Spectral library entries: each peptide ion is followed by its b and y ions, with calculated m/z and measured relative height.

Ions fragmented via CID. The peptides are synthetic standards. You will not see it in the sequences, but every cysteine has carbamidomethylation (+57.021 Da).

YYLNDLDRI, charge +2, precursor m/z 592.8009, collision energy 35
288.203	70	y2+
327.134	460	b2+
403.230	170	y3+
429.738	60	y7++
440.218	140	b3+
511.269	60	y8++
516.314	160	y4+
527.254	300	b8++
554.261	70	b4+
631.341	160	y5+
669.288	90	b5+
745.384	500	y6+
782.372	30	b6+
858.468	999	y7+
897.399	30	b7+
1021.531	50	y8+
1053.500	30	b8+

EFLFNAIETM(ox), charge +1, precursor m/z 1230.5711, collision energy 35
390.202	19	b3+
509.228	173	y4+
537.271	38	b4+
580.265	173	y5+
651.314	38	b5+
694.308	327	y6+
722.351	480	b6+
835.435	999	b7+
841.376	365	y7+
954.460	192	y8+
964.477	730	b8+
1065.525	768	b9+

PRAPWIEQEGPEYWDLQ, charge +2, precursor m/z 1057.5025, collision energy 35
325.198	10	b3+
561.267	30	y4+
608.330	70	b5+
695.841	20	b12++
721.414	160	b6+
724.330	30	y5+
777.373	80	b13++
850.457	230	b7+
870.412	160	b14++
927.926	999	b15++
950.425	70	y7+
978.516	140	b8+
984.468	529	b16++
1007.447	110	y8+
1107.558	300	b9+
1136.490	40	y9+
1164.580	130	b10+
1261.632	10	b11+
1264.548	50	y10+
1390.675	130	b12+
1393.591	60	y11+
1506.675	20	y12+
1553.738	140	b13+
1739.818	30	b14+
1789.807	20	y14+
1854.845	20	b15+
1860.844	20	y15+

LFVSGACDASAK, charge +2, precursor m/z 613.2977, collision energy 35
218.150	30	y2+
261.160	450	b2+
305.182	60	y3+
326.142	20	y6++
360.228	200	b3+
376.219	50	y4+
390.171	20	y8++
433.687	20	y9++
447.260	220	b4+
483.221	609	y10++
491.246	90	y5+
504.282	60	b5+
556.756	90	y11++
575.319	130	b6+
651.277	230	y6+
722.314	140	y7+
735.349	40	b7+
779.335	759	y8+
850.376	60	b8+
866.367	999	y9+
921.413	60	b9+
965.436	819	y10+
1008.445	20	b10+
1079.483	60	b11+
1112.504	20	y11+